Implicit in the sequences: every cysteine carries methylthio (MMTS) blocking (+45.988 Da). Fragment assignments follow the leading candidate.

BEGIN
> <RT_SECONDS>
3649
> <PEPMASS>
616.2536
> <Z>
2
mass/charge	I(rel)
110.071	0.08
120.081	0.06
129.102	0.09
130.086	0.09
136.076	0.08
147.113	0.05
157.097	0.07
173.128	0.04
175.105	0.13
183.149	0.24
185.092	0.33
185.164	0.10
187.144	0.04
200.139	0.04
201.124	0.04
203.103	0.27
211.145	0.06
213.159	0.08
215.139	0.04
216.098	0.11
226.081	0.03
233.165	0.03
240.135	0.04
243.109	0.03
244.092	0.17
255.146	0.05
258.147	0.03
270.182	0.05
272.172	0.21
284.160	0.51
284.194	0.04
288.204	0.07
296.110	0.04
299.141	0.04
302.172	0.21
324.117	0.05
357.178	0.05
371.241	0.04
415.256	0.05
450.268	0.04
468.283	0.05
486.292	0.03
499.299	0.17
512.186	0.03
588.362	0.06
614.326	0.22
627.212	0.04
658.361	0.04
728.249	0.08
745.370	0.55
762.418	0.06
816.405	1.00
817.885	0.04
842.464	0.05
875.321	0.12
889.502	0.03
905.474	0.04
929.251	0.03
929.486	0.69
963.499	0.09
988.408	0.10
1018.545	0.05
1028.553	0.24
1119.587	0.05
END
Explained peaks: 147.113 -> y1 +K; 296.110 -> y2 +C; 512.186 -> y4 +SE; 627.212 -> y5 +D; 875.321 -> y7 +FT; 988.408 -> y8 +L; 244.092 -> b2 +NE; 357.178 -> b3 +L; 129.102 -> y1-H2O; 130.086 -> y1-NH3; 226.081 -> b2-H2O; 216.098 -> a2; 120.081 -> imm(F)
Potential peptides:
- NELFTDSECK (90%)
PTMs: only the fixed ones
Explained intensity: 13%
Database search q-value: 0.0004
Protein match: Malonyl-CoA decarboxylase, mitochondrial (Mlycd, Q920F5)
Taxon: Rattus norvegicus
Neutral mass: 1230.493 Da
Likely interfering peptide: TTVLAMDQVPR/2 at m/z 615.83, with 203.103 -> b2; 272.172 -> y2; 302.172 -> b3; 371.241 -> y3; 415.256 -> b4; 486.292 -> b5; 499.299 -> y4; 614.326 -> y5; 745.370 -> y6; 816.405 -> y7; 929.486 -> y8; 1028.553 -> y9

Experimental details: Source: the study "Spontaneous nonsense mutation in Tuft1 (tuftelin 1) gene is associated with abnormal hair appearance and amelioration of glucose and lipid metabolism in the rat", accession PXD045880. The sample comes from Rattus norvegicus. Experimental condition: strain: BXH6 recombinant inbred; material: liver; genotype: Tuft1 nonsense mutant. The sample was digested using trypsin. Instrument: Orbitrap Exploris 480, HCD.